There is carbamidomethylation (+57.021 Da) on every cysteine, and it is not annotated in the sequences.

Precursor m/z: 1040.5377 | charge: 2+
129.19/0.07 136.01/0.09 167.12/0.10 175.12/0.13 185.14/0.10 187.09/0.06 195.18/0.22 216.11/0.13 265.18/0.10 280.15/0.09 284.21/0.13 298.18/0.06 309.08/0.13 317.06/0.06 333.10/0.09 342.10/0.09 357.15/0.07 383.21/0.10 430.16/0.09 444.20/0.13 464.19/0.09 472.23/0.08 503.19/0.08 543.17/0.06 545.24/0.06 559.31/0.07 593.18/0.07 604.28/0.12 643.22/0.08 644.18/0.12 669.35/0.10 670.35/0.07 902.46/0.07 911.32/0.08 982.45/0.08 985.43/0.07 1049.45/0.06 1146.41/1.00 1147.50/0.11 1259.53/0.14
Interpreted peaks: y1 +R 175.12; y4 +AQE 503.19; y5 +T 604.28; y8 +GQL 902.46; y9 +F 1049.45; y10 +P 1146.41; y11 +L 1259.53; b2 +YT 265.18; b5 +SQL 593.18; y10 13C 1147.50
Proposed peptide: YTSQLDLLPFGQLTAQER
Probability: 99%
Modifications: none | Theoretical neutral mass: 2079.0637 Da | Mass error: -1.4 ppm | Share of listed intensity explained: 40% | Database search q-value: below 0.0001 | Neutral mass: 2079.061 Da

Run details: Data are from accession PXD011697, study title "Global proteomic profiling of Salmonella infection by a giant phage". The biological source of the sample is Salmonella phage SPN3US. Proteins were subjected to digestion with trypsin. Instrument: Orbitrap Fusion Lumos. The fragment scans are low resolution (about ±0.5 m/z).